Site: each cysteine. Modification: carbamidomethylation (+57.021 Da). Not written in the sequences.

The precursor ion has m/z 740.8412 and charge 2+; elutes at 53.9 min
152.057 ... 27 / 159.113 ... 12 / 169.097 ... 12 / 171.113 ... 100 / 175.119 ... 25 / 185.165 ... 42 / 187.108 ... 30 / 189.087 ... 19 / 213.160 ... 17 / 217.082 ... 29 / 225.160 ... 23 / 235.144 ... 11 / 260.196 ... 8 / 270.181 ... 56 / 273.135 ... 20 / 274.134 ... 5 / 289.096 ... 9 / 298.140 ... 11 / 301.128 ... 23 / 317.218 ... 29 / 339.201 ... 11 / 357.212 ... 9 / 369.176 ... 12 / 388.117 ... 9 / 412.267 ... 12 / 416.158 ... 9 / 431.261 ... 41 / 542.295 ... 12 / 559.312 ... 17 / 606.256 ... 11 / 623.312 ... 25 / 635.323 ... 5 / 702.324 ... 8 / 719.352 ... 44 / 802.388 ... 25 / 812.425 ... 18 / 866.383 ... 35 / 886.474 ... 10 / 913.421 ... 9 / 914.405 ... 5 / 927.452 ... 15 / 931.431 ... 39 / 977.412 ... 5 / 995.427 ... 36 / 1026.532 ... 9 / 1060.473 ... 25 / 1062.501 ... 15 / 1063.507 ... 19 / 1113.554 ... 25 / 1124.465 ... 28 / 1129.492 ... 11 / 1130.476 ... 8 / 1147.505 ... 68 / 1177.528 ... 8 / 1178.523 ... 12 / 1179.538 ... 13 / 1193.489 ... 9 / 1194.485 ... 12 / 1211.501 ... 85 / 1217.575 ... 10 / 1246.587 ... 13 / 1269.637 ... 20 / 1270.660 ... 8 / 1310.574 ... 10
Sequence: GLVSEEM[Oxidation]CQNGIK
Confidence in the match: very high
PTMs: oxidation on M7
Elemental formula: C59H101N17O23S2
Calculated mass: 1479.6698 Da
Share of listed intensity explained: 65%
Source protein: Glutathione reductase (gor, Q5LTT4)
Location: 213-225
Taxon: Ruegeria pomeroyi
Neutral mass: 1479.668 Da
Order taken from the database: G1-L2, C8-Q9, I12-K13
What each peak is:
internal-VS-CO	159.113
internal-VS-H2O	169.097
b2	171.113
internal-LV-CO	185.165
internal-VS	187.108
internal-SE-CO	189.087
internal-LV	213.160
internal-SE	217.082
y2	260.196
b3	270.181
internal-CQ	289.096
y3	317.218
b4-H2O	339.201
b4	357.212
y4	431.261
y5-NH3	542.295
y10^2+	606.256
y6-NH3	702.324
y6	719.352
y7-CH4SO	802.388
y7	866.383
y8-CH4SO	931.431
y8-H2O	977.412
y8	995.427
y9-CH4SO	1060.473
y9	1124.465
y10-CH4SO	1147.505
y10-H2O	1193.489
y10-NH3	1194.485
y10	1211.501
y11	1310.574

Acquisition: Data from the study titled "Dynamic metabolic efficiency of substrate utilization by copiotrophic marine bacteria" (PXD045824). Species in the dataset: Alteromonas macleodii and Ruegeria pomeroyi DSS-3. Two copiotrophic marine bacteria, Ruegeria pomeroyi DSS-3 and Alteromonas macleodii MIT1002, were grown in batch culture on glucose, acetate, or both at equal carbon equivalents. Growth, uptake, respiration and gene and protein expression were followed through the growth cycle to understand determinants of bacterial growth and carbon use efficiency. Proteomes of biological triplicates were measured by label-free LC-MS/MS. Experimental condition: strain: DSS-3; material: cells; medium: glucose + acetate. Digestion of the proteins employed trypsin. Spectra were acquired on Orbitrap Fusion.